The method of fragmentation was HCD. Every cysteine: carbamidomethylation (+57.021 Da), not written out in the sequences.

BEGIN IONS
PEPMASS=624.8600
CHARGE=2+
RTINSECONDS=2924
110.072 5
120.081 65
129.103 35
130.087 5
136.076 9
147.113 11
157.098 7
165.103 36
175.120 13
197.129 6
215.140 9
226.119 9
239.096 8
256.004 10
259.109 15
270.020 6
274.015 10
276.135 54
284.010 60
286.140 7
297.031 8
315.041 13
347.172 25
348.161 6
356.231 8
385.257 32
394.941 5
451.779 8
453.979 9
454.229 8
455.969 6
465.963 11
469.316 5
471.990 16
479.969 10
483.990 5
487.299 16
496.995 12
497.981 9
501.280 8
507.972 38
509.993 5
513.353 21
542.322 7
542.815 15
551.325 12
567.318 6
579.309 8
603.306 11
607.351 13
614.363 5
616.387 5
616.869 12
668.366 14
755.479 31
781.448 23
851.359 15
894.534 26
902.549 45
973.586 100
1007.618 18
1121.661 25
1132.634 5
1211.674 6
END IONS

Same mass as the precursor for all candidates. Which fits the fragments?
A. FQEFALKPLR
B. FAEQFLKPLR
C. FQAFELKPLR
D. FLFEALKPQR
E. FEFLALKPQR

C

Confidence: secure
Matched peaks:
| m/z | ion |
|---|---|
| 120.081 | immonium F |
| 175.120 | y1 |
| 259.109 | b2-NH3 |
| 276.135 | b2 |
| 347.172 | b3 |
| 385.257 | y3 |
| 451.779 | y7++ |
| 487.299 | y8++ |
| 513.353 | y4 |
| 542.322 | y9-H2O++ |
| 542.815 | y9-NH3++ |
| 551.325 | y9++ |
| 755.479 | y6 |
| 902.549 | y7 |
| 973.586 | y8 |